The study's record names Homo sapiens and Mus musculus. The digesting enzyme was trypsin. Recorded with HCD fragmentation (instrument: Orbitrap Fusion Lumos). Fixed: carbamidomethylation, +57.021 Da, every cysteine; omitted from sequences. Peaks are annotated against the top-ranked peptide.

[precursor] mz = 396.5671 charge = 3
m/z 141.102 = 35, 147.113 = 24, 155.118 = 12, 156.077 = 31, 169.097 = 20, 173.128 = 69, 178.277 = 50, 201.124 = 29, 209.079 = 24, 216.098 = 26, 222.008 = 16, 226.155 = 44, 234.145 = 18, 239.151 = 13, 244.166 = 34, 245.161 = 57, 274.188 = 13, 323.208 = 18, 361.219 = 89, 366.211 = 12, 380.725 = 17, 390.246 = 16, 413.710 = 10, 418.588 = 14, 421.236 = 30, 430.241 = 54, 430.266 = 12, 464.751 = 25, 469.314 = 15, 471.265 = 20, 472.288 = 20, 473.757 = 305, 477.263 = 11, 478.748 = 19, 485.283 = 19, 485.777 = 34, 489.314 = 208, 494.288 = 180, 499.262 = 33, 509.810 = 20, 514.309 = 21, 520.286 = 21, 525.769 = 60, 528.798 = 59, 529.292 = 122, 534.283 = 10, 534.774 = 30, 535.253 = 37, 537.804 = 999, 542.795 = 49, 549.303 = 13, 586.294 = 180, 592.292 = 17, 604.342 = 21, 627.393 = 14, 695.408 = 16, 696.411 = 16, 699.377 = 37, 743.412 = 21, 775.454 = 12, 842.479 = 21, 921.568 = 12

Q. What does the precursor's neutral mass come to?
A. With 1.00728 as the proton mass, (m/z − 1.00728) × 3 = 1186.679 Da.

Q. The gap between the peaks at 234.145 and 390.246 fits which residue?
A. The peaks are 156.101 apart, matching arginine (R) with residue mass 156.101.

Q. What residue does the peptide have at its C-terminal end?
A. It is lysine (K).

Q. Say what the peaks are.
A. 147.113 = y1; 234.145 = y2; 390.246 = y3; 489.314 = y4; 245.161 = y4++; 604.342 = y5; 380.725 = y6++; 494.288 = y8++; 537.804 = y9++; 201.124 = b2; 699.377 = b6; 472.288 = y4-NH3; 743.412 = y6-NH3; 842.479 = y7-NH3; 485.283 = y8-H2O++; 485.777 = y8-NH3++; 528.798 = y9-H2O++; 529.292 = y9-NH3++; 173.128 = a2; 216.098 = internal SQ; 471.265 = internal SQVR; 499.262 = internal QVRD

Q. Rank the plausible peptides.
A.
#1 LSQVRDVRSK, 99%

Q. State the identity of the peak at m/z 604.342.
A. m/z 604.342 is due to y5, that is, the last 5 residues (DVRSK), charge 1+.

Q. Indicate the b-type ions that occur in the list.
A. b2 and b6.